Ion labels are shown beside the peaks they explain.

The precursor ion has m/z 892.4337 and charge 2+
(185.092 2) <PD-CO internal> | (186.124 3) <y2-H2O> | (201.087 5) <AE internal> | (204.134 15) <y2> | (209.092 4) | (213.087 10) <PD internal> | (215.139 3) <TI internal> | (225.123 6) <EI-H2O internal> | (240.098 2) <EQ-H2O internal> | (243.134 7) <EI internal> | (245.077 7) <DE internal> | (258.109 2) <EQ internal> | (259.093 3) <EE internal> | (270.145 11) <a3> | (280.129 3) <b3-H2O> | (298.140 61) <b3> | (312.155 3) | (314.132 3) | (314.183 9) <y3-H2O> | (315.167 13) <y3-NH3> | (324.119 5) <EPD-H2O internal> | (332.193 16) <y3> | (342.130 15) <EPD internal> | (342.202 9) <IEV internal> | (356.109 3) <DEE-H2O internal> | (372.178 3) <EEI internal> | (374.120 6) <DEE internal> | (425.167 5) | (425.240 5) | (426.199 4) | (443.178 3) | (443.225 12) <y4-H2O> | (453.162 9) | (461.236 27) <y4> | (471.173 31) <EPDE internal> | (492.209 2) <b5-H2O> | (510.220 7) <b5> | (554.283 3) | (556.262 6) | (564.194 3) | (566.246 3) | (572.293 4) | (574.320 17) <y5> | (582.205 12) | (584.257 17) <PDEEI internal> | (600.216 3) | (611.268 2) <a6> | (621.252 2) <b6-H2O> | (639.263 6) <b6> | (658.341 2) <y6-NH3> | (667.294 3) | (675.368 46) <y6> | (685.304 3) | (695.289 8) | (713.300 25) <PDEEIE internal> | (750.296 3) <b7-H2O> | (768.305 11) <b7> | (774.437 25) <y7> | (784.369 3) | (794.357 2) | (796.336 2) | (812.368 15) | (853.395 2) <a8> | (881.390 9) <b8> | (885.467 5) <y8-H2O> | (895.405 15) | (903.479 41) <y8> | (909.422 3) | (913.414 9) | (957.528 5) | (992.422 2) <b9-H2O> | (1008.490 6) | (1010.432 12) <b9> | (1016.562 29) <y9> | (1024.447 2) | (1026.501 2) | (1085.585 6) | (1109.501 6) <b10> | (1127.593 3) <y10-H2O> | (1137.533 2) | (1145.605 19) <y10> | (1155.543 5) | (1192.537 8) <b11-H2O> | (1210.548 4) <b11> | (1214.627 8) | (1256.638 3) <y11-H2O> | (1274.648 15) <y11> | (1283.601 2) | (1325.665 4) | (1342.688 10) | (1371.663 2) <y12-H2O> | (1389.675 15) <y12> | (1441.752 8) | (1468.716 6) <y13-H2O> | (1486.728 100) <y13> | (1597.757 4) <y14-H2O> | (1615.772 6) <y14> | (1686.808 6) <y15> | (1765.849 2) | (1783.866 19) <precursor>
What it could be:
  PAEPDEEIEVTIEQGK: 99%
Chemical formula: C76H122N18O31
Theoretical neutral mass: 1782.8523 Da
Mass error: +0.3 ppm
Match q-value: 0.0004
Protein match: Pyruvate carboxylase 2 (PYC2, P32327)
Measured neutral mass: 1782.853 Da
Specificity: one end was not made by the enzyme
Stretches of unproven order: G15-K16

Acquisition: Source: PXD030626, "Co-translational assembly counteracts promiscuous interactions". The biological source of the sample is Saccharomyces cerevisiae. The sample: material: affinity pull-down eluate. The protease here was trypsin. These spectra were measured on Orbitrap Fusion Lumos. These are deconvoluted peaks, so an ion of higher charge, the precursor included, can appear at its 1+ m/z.